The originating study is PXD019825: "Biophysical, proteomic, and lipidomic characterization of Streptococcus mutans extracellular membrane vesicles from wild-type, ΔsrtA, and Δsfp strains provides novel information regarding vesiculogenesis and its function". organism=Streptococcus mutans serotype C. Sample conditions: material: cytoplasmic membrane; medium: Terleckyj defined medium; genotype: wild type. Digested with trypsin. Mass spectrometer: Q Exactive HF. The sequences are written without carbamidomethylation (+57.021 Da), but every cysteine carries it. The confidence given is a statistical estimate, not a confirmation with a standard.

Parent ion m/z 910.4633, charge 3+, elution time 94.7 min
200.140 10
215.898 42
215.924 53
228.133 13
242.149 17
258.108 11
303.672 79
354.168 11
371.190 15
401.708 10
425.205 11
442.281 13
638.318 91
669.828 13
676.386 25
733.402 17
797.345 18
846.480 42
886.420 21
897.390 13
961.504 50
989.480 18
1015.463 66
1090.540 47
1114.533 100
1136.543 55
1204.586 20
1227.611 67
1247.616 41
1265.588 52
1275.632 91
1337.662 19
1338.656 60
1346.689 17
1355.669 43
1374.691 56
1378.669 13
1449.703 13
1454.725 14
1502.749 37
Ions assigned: 886.420 (y8+), 1015.463 (y9+ +E), 1114.533 (y10+ +V), 1227.611 (y11+ +L), 1355.669 (y12+ +Q), 1454.725 (y13+ +V), 442.281 (b4+), 733.402 (b7+ +SFG), 846.480 (b8+ +L), 961.504 (b9+ +D), 1090.540 (b10+ +E), 1204.586 (b11+ +N), 1275.632 (b12+ +A), 638.318 (b12++), 1374.691 (b13+ +V), 1502.749 (b14+ +Q), 1337.662 (y12-H2O+), 1338.656 (y12-NH3+), 669.828 (y12-NH3++), 1247.616 (b23-H2O++), 1346.689 (a13+), 228.133 (int(VQ)), 242.149 (int(QL))
Call: RTLASFGLDENAVQLVEDTSHEVAK [99%]
PTMs: none
Calculated monoisotopic mass: 2728.3668 Da
Error: +0.5 ppm
Matched intensity: 68%
Taxon: Streptococcus mutans
Measured neutral mass: 2728.368 Da